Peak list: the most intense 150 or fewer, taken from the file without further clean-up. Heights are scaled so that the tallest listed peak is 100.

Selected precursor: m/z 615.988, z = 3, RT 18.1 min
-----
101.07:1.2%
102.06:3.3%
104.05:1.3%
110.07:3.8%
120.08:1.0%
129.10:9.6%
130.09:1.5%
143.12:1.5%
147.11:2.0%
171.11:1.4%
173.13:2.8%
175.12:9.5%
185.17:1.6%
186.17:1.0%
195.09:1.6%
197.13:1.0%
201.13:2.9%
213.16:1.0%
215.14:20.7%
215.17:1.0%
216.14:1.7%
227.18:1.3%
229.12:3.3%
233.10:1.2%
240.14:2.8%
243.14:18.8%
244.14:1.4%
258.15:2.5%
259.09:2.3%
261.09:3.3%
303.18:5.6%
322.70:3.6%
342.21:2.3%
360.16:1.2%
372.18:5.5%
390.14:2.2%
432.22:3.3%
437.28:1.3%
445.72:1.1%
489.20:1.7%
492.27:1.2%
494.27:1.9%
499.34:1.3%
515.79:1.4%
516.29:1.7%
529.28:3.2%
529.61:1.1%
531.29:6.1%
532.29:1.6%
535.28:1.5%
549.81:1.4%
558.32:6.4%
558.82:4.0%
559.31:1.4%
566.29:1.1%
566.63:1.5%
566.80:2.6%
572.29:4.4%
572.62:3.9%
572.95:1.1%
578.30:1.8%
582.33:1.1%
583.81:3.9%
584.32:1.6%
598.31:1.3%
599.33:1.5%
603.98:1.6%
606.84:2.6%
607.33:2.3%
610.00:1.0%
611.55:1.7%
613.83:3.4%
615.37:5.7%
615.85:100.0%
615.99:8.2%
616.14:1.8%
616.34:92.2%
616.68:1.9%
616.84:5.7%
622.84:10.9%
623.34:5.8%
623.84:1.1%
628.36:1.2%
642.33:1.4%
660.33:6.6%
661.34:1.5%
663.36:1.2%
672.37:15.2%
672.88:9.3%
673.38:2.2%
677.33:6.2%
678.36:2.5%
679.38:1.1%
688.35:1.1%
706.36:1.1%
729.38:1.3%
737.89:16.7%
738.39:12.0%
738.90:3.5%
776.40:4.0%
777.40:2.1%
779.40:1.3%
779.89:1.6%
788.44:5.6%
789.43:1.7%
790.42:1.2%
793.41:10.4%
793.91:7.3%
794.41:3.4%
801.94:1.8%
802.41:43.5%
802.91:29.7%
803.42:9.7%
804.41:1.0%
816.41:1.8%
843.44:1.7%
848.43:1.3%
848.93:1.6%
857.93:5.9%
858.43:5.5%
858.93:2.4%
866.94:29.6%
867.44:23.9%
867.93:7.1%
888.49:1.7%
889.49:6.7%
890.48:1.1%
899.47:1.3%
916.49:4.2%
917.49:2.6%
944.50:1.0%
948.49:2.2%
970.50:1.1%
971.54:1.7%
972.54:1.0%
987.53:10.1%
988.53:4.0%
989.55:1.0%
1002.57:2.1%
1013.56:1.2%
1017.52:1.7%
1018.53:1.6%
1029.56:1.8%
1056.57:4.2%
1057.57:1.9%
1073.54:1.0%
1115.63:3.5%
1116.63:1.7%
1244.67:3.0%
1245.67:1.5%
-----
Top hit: IEEMVEKAQKEVEQR
Conf.: confident, 99%
Next best: n/a
Modified residues: none
Chemical formula: C77H132N22O28S
Matched intensity: 53%
Cleavages seen: 14 of 14
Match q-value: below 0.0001
Organism: Acididesulfobacillus acetoxydans
Precursor neutral mass: 1844.942 Da
Fragment matches:
m/z 175.12: y1
m/z 303.18: y2
m/z 432.22: y3
m/z 531.29: y4
m/z 660.33: y5
m/z 788.44: y6
m/z 916.49: y7
m/z 987.53: y8
m/z 494.27: y8²⁺
m/z 1115.63: y9
m/z 558.32: y9²⁺
m/z 1244.67: y10
m/z 622.84: y10²⁺
m/z 672.37: y11²⁺
m/z 737.89: y12²⁺
m/z 802.41: y13²⁺
m/z 535.28: y13³⁺
m/z 866.94: y14²⁺
m/z 578.30: y14³⁺
m/z 243.14: b2
m/z 372.18: b3
m/z 642.33: y5-H2O
m/z 899.47: y7-NH3
m/z 970.50: y8-NH3
m/z 549.81: y9-NH3²⁺
m/z 613.83: y10-H2O²⁺
m/z 663.36: y11-H2O²⁺
m/z 729.38: y12-NH3²⁺
m/z 793.41: y13-H2O²⁺
m/z 857.93: y14-H2O²⁺
m/z 215.14: a2
m/z 233.10: int. EM-CO
m/z 240.14: int. EK-H2O
m/z 258.15: int. EK
m/z 259.09: int. EE
m/z 261.09: int. EM
m/z 360.16: int. EMV
m/z 390.14: int. EEM
m/z 489.20: int. EEMV
m/z 101.07: imm. Q
m/z 102.06: imm. E
m/z 104.05: imm. M
m/z 216.14: a2 M+1
m/z 244.14: b2 M+1
m/z 532.29: y4 M+1
m/z 558.82: y9²⁺ M+1
m/z 623.34: y10²⁺ M+1
m/z 623.84: y10²⁺ M+2
m/z 661.34: y5 M+1
m/z 672.88: y11²⁺ M+1
m/z 673.38: y11²⁺ M+2
m/z 738.39: y12²⁺ M+1
m/z 738.90: y12²⁺ M+2
m/z 793.91: y13-H2O²⁺ M+1
m/z 794.41: y13-H2O²⁺ M+2
m/z 802.91: y13²⁺ M+1
m/z 803.42: y13²⁺ M+2
m/z 858.43: y14-H2O²⁺ M+1
m/z 858.93: y14-H2O²⁺ M+2
m/z 867.44: y14²⁺ M+1
m/z 867.93: y14²⁺ M+2
m/z 917.49: y7 M+1
m/z 988.53: y8 M+1
m/z 1116.63: y9 M+1
m/z 1245.67: y10 M+1
Looks chimeric with: EVILVAQDTSR (2+, m/z 615.84): b2 229.12, b3 342.21, y6 677.33, y7 776.40, y9 1002.57

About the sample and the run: The sample material stems from Acididesulfobacillus acetoxydans. Sample conditions: strain: DSM 29876; material: cells; medium: anoxic basal medium with glycerol and yeast extract; time: mid-exponential phase; treatment: nitrate as electron acceptor (20 mM nitrate). enzyme=trypsin. Recorded with HCD fragmentation (instrument: Orbitrap Exploris 480).